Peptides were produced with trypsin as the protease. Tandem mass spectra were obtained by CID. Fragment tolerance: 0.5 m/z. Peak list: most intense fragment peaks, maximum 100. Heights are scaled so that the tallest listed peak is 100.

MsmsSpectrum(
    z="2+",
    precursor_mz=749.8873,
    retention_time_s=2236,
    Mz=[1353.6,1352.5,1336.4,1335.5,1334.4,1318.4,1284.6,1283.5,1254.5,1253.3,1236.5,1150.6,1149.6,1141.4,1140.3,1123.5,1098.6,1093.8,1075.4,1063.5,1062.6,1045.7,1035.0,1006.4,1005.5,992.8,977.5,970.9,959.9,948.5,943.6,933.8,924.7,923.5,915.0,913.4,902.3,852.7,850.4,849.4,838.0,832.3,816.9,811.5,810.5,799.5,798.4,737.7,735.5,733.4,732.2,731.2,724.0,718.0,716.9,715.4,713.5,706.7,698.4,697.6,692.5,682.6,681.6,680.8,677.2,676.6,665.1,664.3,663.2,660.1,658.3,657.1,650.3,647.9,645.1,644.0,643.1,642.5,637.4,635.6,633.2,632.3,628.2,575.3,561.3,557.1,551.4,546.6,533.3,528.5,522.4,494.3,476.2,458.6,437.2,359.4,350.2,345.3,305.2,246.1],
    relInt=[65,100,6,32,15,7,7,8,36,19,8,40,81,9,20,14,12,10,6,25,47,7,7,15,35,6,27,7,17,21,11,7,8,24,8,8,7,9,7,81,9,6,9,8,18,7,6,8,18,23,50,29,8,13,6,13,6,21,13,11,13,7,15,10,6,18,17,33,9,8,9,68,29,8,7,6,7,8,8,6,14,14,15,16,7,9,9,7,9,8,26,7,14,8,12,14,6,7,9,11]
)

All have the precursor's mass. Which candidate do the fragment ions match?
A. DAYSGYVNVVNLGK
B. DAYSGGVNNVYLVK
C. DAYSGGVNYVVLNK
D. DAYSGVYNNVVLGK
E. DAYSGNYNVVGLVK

B (DAYSGGVNNVYLVK). Matched b and y ion counts: 10 for A, 21 for B, 15 for C, 10 for D and 14 for E.

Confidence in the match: 0.99
Ion assignments:
246.1 y_2
350.2 b_3
359.4 y_3
437.2 b_4
476.2 b_5-H2O
494.3 b_5
522.4 y_4
551.4 b_6
575.3 y_11 2+
632.3 b_7-H2O
650.3 b_7
657.1 y_12 2+
692.5 y_13 2+
735.5 y_6
832.3 y_7-NH3
849.4 y_7
948.5 y_8
977.5 b_10
1005.5 y_9
1006.4 y_9 isotope
1062.6 y_10
1063.5 y_10 isotope
1123.5 b_11-NH3
1140.3 b_11
1141.4 b_11 isotope
1149.6 y_11
1150.6 y_11 isotope
1236.5 b_12-NH3
1253.3 b_12
1334.4 b_13-H2O
1352.5 b_13
1353.6 b_13 isotope